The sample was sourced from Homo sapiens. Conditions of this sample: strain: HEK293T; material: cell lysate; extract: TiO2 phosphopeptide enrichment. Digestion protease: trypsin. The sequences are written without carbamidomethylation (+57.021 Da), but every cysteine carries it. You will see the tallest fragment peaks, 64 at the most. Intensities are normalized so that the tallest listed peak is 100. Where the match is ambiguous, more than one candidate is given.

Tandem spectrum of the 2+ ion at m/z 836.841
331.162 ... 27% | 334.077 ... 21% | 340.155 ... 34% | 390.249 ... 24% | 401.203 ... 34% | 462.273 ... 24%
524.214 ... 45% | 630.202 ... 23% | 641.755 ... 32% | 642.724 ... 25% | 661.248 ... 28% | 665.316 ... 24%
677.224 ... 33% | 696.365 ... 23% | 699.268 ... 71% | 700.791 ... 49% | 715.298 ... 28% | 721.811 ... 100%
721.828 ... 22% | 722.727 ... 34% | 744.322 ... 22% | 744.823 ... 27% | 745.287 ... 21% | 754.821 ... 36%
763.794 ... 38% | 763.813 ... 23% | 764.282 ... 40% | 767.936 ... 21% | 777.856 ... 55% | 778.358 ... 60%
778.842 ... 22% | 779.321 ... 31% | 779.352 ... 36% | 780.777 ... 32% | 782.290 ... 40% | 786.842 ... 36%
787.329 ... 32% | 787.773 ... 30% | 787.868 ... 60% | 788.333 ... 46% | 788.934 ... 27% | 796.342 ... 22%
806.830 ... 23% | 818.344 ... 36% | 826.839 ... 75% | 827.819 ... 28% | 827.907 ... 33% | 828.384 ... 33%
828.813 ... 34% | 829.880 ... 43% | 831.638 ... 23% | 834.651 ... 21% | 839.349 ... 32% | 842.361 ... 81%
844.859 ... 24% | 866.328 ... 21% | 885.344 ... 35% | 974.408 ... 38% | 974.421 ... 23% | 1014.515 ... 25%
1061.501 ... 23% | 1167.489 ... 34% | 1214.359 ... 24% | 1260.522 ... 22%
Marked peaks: [(721.81, "y10(2+)"), (699.27, "b10(2+)"), (787.87, "precursor-H3PO4(2+)"), (763.79, "b11(2+)"), (779.32, "y11(2+)"), (827.82, "precursor-H2O(2+)"), (642.72, "b9(2+)"), (630.20, "b4"), (866.33, "b6")]
Possible sequences:
  DDY[Phospho]RVHCEELEK 0.99
Modified residues: phosphorylation on Y3 | Chemical formula: C66H102N19O28PS | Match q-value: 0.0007 | Protein: Protein Hook homolog 1 (HOOK1, Q9UJC3) | Protein positions: 269-280 | Organism: Homo sapiens | Neutral mass: 1671.667 Da | Residues whose order the peaks leave open: Y3-R4, V5-H6, C7-E9